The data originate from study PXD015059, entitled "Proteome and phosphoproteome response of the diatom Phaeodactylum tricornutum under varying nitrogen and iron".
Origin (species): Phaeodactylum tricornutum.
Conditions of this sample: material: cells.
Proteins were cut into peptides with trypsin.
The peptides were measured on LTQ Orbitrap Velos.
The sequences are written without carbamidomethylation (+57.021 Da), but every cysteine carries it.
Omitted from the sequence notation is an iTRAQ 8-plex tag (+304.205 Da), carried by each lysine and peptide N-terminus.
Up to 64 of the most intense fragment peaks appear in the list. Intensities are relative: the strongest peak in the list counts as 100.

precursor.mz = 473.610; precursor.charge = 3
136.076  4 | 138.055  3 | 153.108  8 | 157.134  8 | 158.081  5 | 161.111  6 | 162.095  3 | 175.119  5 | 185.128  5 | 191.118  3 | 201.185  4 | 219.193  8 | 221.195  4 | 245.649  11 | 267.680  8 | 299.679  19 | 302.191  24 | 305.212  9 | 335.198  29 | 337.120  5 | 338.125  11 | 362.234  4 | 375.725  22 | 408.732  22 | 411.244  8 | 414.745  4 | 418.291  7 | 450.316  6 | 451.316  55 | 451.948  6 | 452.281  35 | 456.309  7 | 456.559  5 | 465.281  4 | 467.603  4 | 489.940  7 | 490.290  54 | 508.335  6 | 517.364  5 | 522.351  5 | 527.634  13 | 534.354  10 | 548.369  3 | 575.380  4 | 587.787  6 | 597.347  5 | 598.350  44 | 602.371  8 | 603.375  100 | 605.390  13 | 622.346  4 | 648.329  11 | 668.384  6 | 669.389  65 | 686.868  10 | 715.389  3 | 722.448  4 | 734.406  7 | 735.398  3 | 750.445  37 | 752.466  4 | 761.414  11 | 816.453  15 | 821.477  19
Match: GQLFAM[+15.9949]K - 0.90
Formula: C50[13C]14H107N15[15N]2O16S
Calculated mass: 1417.8213 Da
Share of listed intensity explained: 65%
Bonds covered: 6 of 6
Protein: Protein kinase domain-containing protein (PTTT1_LOCUS53993, A0A8J9TP85)
Protein positions: 13-19
Protein's organism: Phaeodactylum tricornutum
Order taken from the database: none
Annotated peaks: 267.680: y2-CH4SO++; 299.679: y2++; 305.212: cleaved tag; 335.198: y3++; 362.234: b1; 408.732: y4++; 451.316: y1; 452.281: precursor-CH4SO+++; 465.281: y5++; 467.603: precursor-H2O+++; 490.290: b2; 534.354: y2-CH4SO; 575.380: a3; 598.350: y2; 603.375: b3; 605.390: y3-CH4SO; 669.389: y3; 722.448: a4; 750.445: b4; 816.453: y4; 821.477: b5